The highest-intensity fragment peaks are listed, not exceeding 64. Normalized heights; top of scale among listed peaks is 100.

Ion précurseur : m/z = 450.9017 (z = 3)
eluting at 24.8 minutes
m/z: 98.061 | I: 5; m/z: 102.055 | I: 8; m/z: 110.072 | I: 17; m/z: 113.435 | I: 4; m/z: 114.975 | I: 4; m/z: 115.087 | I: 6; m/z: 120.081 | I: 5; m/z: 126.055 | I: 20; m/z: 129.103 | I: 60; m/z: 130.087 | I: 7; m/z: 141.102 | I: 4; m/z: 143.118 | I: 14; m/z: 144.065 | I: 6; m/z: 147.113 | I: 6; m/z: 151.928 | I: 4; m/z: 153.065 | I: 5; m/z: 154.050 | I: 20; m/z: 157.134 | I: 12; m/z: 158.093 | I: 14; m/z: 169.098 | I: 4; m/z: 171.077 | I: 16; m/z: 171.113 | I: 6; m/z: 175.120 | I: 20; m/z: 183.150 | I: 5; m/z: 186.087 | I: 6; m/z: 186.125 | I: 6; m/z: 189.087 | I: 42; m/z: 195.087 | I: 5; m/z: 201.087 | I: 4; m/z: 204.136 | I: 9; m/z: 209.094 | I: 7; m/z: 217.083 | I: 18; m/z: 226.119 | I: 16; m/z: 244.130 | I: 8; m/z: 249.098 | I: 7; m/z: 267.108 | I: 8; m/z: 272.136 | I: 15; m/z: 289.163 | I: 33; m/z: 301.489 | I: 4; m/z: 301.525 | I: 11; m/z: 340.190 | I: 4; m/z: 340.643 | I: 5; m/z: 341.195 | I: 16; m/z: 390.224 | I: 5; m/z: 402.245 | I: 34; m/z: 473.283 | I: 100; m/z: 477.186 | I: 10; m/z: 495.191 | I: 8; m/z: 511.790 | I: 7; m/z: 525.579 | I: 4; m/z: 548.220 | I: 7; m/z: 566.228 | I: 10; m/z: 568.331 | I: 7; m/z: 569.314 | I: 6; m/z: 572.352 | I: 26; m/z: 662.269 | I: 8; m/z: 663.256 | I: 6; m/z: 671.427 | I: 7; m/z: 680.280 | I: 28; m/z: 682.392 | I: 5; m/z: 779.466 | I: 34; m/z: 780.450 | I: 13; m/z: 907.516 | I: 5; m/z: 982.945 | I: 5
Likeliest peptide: EHNNANVVAIGGR - 99%
Elemental formula: C55H91N21O19
Calculated mass: 1349.6800 Da
Matched intensity: 48%
Bonds covered: 9 of 12
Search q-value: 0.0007
Species: Streptomyces peucetius
Assignments:
473.28,y5
402.25,y4
289.16,y3
680.28,b6
572.35,y6
175.12,y1
110.07,imm. H
272.14,y3-NH3
143.12,internal VA-CO
158.09,y1-NH3
566.23,b5
477.19,b4-H2O
102.06,a1
662.27,b6-H2O
495.19,b4
267.11,b2
671.43,y7
249.10,b2-H2O
548.22,b5-H2O
186.09,internal NA
663.26,b6-NH3
171.11,internal VA
340.64,b6²⁺

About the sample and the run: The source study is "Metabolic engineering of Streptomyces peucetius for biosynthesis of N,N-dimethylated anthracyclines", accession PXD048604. The sample originates from Streptomyces peucetius subsp. caesius. Peptides were produced with trypsin as the protease. The peptide ions were fragmented by HCD; the mass spectrometer was Q Exactive HF.